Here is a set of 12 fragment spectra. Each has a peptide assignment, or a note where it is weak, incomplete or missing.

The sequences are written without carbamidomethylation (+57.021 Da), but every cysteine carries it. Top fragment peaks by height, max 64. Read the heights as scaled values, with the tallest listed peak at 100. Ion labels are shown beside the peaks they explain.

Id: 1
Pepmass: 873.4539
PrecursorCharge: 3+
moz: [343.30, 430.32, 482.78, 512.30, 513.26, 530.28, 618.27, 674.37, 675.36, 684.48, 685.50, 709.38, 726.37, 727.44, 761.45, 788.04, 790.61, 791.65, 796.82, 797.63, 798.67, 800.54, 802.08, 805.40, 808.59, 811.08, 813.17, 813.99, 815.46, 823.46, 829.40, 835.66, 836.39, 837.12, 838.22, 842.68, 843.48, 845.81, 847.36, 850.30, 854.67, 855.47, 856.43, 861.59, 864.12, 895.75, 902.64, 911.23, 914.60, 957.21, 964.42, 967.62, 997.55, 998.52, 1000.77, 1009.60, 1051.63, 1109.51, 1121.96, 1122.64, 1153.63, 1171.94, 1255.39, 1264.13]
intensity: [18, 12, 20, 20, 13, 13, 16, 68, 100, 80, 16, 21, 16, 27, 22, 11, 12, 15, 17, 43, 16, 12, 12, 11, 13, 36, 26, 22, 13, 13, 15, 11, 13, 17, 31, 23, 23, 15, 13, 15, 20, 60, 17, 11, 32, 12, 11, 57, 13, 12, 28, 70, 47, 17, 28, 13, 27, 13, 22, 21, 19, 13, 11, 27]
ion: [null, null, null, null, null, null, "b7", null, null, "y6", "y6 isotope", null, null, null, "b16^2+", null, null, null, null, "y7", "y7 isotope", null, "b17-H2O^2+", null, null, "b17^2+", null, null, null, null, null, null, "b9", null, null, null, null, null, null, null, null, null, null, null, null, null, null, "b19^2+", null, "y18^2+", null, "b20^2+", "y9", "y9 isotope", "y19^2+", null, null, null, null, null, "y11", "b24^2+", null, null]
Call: ASTGGMISMNDGTLQGVEALPLVVEK selected as M+1 (highly likely)
Intensity explained: 34%
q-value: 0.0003

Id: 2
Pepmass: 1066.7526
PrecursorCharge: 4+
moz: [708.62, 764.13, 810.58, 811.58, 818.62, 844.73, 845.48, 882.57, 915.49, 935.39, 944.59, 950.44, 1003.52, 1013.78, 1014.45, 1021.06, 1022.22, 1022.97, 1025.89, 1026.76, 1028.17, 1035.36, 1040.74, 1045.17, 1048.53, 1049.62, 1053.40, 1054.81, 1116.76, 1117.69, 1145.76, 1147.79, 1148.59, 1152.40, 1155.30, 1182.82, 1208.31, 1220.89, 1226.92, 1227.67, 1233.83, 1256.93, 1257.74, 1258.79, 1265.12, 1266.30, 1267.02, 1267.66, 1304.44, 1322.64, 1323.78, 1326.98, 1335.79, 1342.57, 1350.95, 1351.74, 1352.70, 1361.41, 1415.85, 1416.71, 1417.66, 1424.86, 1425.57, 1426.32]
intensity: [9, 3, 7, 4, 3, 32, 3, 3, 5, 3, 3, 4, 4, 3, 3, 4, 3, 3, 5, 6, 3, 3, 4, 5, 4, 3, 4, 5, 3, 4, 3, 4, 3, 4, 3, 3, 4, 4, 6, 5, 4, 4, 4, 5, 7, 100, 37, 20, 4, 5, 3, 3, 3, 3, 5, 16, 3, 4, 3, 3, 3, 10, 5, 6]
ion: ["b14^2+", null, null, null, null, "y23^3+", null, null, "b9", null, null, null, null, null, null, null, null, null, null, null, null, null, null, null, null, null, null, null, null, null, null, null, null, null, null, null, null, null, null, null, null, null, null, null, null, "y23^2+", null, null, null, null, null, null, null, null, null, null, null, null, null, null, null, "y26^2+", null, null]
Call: AITGELGCLSVSNIFGIPTVQNAFDEEGNPKNDHM[+15.9949]ESGAK selected as M+1 (about even); AITGELGCLSVSN[+0.9840]IFGIPTVQNAFDEEGNPKNDHM[+15.9949]ESGAK (less likely)
The extra dalton could be deamidation or an isotope peak.

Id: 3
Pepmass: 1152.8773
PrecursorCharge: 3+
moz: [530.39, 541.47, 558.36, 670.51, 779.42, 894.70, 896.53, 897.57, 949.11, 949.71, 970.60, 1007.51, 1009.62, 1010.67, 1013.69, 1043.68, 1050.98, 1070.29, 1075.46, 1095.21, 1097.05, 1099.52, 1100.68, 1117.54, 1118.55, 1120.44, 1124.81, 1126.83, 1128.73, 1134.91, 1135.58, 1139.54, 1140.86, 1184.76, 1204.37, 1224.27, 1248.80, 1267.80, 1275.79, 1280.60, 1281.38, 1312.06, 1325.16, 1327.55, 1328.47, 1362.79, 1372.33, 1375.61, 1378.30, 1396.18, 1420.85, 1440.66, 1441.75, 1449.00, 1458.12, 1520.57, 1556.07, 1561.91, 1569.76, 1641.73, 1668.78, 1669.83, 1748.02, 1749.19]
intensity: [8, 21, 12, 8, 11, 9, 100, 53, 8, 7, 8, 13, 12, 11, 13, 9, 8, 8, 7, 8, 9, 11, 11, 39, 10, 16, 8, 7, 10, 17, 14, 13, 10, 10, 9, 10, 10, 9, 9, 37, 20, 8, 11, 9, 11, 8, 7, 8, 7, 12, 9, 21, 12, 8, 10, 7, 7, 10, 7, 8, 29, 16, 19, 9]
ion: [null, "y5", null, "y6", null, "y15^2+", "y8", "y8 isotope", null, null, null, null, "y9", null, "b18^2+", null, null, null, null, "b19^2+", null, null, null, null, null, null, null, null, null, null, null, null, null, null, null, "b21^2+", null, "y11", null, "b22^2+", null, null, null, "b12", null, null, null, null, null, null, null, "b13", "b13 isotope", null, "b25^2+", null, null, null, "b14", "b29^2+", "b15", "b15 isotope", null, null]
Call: TEPSPEAEVEEELEVDELYEELPEEPVAVR selected as M+1 (highly likely)
Intensity explained: 45%
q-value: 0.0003

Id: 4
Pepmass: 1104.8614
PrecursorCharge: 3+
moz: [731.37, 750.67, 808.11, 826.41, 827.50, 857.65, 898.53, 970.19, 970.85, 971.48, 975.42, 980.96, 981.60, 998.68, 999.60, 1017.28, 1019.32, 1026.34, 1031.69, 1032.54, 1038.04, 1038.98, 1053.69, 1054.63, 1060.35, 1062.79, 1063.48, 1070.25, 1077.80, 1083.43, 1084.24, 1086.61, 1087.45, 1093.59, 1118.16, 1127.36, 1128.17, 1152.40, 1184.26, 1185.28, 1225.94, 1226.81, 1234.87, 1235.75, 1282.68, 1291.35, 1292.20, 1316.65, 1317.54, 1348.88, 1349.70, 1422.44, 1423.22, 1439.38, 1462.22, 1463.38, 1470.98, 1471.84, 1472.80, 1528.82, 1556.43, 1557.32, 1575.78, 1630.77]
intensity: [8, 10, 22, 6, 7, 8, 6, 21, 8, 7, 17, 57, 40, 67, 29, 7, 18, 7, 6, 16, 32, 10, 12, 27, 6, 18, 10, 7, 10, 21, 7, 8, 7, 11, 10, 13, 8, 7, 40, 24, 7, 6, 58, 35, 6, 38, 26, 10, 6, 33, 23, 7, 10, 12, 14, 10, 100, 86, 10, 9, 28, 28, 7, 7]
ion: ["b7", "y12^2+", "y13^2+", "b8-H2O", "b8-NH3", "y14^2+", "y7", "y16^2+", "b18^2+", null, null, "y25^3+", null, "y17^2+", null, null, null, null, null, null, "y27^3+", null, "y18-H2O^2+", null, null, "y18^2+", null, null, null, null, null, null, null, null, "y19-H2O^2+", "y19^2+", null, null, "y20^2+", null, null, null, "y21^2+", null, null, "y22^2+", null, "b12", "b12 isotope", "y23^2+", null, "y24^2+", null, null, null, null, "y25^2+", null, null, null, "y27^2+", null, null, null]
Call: TVGNPFDLTNEQGPQVDQEQTDKIM[+15.9949]SYIK selected as M+1 (about even); TVGNPFDLTN[+0.9840]EQGPQVDQEQTDKIM[+15.9949]SYIK (less likely); TVGNPFDLTNEQ[+0.9840]GPQVDQEQTDKIM[+15.9949]SYIK (less likely)

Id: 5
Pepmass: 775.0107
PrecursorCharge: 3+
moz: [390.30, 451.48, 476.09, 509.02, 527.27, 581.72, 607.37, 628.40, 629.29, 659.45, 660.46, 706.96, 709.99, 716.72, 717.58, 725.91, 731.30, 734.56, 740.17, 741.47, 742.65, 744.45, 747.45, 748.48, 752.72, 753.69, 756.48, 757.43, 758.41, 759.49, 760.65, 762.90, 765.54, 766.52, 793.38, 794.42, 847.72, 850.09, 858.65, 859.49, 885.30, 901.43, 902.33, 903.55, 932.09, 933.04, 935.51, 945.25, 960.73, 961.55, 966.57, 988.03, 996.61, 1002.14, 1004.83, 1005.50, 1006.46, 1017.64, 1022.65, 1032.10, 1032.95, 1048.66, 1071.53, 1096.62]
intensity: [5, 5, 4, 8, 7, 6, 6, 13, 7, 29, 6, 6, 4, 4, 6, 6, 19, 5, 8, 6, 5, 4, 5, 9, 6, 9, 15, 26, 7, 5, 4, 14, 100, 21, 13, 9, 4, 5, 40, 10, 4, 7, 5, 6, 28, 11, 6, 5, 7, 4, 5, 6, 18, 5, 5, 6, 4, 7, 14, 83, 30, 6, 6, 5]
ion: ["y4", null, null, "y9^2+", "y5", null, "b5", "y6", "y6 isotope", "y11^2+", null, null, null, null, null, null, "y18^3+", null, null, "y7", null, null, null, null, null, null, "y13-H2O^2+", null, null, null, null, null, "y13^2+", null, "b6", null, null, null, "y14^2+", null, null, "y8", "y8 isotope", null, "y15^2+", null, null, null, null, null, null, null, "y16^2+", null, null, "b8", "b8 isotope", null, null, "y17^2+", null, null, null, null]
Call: MKAEFWPDWDDCITHGGTR selected as M+1 (almost certain)
Intensity explained: 56%
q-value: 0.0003

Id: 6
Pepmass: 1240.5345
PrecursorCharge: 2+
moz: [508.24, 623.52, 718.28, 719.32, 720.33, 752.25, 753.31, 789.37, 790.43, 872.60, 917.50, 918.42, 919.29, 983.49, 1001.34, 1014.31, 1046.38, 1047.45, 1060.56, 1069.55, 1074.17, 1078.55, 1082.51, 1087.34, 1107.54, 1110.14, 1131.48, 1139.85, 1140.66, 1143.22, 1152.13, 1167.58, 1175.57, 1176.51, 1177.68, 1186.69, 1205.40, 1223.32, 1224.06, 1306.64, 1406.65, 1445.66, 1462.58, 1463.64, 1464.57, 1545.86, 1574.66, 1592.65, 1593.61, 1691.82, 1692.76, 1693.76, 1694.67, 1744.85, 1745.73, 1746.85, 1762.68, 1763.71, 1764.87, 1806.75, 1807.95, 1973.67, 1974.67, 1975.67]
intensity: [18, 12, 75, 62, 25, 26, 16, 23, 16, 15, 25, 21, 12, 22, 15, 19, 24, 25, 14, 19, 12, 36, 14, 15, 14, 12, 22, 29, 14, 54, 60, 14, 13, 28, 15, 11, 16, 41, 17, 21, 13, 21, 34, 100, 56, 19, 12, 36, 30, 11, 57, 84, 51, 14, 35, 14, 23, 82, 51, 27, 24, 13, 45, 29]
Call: unassigned

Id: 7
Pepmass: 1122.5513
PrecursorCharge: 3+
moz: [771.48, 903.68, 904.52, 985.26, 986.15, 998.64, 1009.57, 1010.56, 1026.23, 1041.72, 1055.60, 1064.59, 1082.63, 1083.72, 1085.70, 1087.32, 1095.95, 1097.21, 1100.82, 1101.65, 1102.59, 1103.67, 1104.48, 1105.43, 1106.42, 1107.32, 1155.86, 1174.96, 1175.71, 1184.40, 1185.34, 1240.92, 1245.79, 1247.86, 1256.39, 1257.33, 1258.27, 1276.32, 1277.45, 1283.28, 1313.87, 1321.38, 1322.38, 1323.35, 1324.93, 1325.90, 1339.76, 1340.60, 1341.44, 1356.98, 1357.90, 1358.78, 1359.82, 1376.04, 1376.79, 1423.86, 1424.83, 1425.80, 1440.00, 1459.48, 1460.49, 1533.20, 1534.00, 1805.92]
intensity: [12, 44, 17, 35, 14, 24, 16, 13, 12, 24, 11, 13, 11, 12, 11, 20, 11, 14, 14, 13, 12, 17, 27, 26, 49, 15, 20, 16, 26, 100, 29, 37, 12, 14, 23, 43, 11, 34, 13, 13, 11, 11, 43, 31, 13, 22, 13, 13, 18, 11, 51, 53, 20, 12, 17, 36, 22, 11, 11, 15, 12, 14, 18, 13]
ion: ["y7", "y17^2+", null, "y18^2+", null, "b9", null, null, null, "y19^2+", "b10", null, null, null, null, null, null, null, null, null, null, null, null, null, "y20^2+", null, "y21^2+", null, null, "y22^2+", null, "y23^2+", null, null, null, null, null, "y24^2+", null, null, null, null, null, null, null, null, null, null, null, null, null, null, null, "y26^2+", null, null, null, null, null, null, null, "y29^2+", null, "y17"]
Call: WLGEQAEALGVEIYPGYAASEVLFHEDGSVK selected as M+1 (highly likely)
Intensity explained: 31%
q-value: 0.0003

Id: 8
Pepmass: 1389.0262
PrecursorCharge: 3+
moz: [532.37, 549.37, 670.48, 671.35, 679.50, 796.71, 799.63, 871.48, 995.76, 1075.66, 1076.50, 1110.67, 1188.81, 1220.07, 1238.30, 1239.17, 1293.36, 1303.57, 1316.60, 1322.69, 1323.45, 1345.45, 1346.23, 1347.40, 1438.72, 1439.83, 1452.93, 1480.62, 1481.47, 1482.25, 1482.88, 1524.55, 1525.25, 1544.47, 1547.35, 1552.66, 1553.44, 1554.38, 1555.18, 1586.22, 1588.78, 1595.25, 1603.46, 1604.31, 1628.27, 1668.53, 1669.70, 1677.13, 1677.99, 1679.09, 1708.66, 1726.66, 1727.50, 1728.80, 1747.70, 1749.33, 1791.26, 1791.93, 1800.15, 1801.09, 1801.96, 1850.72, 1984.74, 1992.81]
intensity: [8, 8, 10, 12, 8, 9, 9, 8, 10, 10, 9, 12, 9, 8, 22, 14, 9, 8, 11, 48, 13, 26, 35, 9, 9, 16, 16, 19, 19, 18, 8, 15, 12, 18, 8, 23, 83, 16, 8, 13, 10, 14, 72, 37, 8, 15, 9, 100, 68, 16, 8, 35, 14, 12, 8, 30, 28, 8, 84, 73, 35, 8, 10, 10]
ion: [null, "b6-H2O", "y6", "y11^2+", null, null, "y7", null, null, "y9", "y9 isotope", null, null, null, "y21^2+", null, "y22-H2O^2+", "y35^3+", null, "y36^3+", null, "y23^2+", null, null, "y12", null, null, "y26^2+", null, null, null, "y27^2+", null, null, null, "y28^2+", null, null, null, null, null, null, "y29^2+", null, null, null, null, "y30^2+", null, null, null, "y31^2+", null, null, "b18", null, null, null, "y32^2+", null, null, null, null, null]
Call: SIGPLVFVFTGSGNVSQGAQEVFQ[+0.9840]EFPHEYIEPESLPK (less likely); SIGPLVFVFTGSGNVSQGAQ[+0.9840]EVFQEFPHEYIEPESLPK (less likely); SIGPLVFVFTGSGN[+0.9840]VSQGAQEVFQEFPHEYIEPESLPK (less likely); SIGPLVFVFTGSGNVSQ[+0.9840]GAQEVFQEFPHEYIEPESLPK (less likely)
The doubt is over which residue is modified.

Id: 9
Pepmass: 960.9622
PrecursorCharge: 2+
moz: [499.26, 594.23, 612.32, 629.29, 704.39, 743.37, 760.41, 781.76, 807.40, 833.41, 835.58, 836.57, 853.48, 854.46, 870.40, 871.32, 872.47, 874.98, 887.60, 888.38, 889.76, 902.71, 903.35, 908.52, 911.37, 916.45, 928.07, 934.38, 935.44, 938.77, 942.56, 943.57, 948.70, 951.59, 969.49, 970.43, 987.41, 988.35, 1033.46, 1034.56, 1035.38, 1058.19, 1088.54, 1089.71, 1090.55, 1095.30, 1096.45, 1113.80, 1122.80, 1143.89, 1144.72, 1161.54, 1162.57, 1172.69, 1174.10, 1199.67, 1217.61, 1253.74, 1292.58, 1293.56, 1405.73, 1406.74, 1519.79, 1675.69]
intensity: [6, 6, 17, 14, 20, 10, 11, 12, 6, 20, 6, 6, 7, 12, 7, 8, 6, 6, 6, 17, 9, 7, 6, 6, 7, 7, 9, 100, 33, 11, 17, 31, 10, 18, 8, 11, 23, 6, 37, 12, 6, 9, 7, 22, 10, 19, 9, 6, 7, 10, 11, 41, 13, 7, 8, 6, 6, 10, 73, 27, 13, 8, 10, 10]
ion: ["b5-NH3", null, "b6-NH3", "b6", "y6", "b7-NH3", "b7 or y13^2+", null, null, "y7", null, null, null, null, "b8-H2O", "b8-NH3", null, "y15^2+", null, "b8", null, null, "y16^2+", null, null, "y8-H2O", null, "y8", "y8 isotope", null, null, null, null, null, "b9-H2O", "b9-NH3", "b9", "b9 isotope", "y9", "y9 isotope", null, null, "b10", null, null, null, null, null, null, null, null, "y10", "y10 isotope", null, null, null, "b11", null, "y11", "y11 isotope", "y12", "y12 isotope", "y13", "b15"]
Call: N[+0.9840]GQTNIMQVTECNAIVK (highly likely)
Intensity explained: 64%
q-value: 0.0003

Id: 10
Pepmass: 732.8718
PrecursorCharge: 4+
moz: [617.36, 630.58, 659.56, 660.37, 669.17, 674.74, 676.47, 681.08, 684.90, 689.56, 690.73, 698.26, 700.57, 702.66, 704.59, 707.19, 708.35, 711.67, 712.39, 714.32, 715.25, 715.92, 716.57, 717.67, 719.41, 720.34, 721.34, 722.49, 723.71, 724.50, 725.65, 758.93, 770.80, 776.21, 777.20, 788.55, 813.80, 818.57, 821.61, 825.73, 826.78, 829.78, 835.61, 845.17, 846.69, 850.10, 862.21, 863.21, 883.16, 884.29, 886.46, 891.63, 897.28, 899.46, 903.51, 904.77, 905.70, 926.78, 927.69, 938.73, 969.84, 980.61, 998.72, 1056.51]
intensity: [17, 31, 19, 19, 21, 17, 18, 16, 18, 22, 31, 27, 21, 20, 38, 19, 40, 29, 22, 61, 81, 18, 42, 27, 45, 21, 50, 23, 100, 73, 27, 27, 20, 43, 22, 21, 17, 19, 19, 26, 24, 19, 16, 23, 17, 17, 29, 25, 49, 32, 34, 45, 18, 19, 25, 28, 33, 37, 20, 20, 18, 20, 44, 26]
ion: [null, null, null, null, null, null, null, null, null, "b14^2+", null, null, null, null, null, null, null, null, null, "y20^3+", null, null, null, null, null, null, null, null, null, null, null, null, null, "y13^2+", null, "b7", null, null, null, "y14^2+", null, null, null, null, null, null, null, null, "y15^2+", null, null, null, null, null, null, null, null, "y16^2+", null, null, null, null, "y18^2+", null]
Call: THPIPLESGGSSDVTLTDYVVAMERPR selected as M+1 (almost certain)
Intensity explained: 16%
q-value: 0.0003

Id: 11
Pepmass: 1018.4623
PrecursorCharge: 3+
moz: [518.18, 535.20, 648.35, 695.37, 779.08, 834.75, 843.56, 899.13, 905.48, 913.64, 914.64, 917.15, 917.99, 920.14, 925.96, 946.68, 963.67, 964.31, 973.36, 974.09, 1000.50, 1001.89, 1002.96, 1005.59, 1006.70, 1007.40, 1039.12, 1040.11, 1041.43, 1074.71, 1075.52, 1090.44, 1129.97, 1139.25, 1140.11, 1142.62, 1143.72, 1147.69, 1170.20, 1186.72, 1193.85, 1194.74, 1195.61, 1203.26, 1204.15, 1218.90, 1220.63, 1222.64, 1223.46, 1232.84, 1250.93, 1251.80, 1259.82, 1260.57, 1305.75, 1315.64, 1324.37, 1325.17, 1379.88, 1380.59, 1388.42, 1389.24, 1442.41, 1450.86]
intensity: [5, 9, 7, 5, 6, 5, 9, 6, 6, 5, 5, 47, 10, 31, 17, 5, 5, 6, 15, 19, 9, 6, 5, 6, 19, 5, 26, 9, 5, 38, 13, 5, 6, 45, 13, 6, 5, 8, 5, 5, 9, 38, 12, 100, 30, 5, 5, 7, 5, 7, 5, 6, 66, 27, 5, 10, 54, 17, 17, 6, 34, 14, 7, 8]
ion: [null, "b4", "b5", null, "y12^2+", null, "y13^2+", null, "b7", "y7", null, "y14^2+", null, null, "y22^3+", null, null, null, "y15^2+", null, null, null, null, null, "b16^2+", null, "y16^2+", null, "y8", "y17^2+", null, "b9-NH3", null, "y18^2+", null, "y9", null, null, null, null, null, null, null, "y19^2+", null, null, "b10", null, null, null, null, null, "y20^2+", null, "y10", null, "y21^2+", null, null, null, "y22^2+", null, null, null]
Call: YNQEIQEAMIFENHYTQYTMETLR selected as M+1 (more likely than not); YNQEIQEAMIFEN[+0.9840]HYTQYTMETLR (less likely); YNQEIQ[+0.9840]EAMIFENHYTQYTMETLR (less likely)
Species: Magallana gigas

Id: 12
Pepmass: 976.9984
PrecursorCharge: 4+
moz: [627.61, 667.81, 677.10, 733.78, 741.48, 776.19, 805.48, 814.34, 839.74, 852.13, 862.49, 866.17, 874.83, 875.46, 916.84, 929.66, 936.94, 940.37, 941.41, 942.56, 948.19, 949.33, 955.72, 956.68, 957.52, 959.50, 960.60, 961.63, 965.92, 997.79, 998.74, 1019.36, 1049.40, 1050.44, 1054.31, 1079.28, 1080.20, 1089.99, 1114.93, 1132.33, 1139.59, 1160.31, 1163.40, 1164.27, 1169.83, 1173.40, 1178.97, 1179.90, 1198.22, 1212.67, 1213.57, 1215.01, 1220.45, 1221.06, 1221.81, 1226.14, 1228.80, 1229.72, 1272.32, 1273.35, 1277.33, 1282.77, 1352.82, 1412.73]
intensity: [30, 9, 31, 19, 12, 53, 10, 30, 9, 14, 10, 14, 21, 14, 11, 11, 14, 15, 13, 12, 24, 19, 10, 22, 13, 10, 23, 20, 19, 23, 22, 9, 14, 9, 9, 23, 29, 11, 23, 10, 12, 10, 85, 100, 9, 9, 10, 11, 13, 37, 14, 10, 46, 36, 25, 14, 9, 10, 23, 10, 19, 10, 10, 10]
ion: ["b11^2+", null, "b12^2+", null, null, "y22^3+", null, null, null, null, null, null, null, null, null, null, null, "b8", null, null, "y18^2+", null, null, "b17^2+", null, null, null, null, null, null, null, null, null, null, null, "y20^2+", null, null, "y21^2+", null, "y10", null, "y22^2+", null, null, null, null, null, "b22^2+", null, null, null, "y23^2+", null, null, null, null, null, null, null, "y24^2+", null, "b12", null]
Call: ELPDEDKIELAVIN[+0.9840]PAYVMGPVINGSM[+15.9949]STSSEVVKR (less likely); ELPDEDKIELAVINPAYVMGPVINGSM[+15.9949]STSSEVVKR selected as M+1 (less likely); ELPDEDKIELAVINPAYVMGPVIN[+0.9840]GSM[+15.9949]STSSEVVKR (less likely)

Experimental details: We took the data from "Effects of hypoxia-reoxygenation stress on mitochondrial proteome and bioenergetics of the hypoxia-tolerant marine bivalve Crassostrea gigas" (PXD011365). Taxon: Magallana gigas. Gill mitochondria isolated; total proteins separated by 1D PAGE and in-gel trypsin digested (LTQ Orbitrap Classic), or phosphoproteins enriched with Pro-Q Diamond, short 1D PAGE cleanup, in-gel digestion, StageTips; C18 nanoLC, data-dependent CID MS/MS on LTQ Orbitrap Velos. Enzymatic digestion was performed using trypsin. Fragments were measured at unit resolution, so match them within 0.5 m/z.